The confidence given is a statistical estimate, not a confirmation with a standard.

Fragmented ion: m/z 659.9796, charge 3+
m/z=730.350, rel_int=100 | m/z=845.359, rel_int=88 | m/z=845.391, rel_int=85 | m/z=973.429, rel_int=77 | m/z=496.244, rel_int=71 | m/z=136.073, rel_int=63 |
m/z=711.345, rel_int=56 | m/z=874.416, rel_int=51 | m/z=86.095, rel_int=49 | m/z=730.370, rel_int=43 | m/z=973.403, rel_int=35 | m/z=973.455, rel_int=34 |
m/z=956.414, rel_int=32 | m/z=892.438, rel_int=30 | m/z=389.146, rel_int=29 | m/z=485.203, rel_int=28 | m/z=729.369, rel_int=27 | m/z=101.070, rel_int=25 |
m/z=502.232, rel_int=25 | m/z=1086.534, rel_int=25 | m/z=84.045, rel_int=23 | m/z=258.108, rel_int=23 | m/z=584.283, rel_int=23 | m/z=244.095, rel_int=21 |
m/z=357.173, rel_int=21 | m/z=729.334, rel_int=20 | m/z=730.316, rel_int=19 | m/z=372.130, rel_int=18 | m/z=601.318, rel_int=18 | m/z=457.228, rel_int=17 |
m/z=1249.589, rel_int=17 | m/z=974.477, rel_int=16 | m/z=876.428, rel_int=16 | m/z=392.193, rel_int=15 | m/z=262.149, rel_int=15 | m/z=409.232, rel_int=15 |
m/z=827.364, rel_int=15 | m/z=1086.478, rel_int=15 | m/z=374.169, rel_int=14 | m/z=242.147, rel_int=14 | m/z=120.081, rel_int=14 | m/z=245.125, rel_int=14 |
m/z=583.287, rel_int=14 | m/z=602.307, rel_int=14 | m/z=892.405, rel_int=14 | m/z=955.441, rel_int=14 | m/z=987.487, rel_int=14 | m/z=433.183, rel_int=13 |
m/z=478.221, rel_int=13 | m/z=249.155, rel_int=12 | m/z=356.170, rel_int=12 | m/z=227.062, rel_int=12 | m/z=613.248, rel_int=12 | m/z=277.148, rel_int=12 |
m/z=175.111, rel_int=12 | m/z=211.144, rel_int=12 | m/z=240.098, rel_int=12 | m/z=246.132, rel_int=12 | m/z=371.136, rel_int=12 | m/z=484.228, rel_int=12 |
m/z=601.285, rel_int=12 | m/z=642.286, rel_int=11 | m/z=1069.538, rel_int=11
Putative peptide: QEMLVQYLQDAYSFSR (high, 99%)
Modifications: none
Precursor error: -6.7 ppm
Bonds covered: 10 of 15
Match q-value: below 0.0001
Protein match: Condensin complex subunit 1 (NCAPD2, Q15021)
Assigned peaks: y6 = 730.350; y7 = 845.391; y8 = 973.429; y4 = 496.244; Imm-Y = 136.073; b6-18 = 711.345; b7-18 = 874.416; Imm-L/I = 86.095; y8-17 = 956.414; b7 = 892.438; b3 = 389.146; b4-17 = 485.203; b6 = 729.369; a1 = 101.070; b4 = 502.232; y9 = 1086.534; Imm-E-18 = 84.045; b2 = 258.108; b5-17 = 584.283; y6-17(2+) = 357.173; y10 = 1249.589; y3-17 = 392.193; y2 = 262.149; y7-18 = 827.364; int LQ = 242.147; Imm-F = 120.081; y2-17 = 245.125; b5-18 = 583.287; y8-18 = 955.441; b8-18 = 987.487; y8-18(2+) = 478.221; b2-18 = 240.098; b3-18 = 371.136; b4-18 = 484.228; y5-17 = 642.286

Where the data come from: Species sampled: Homo sapiens. Recorded for this sample: material: induced pluripotent stem cells; strain: 32R1-P32. Proteins were cut into peptides with trypsin. Mass spectrometer: TripleTOF 5600.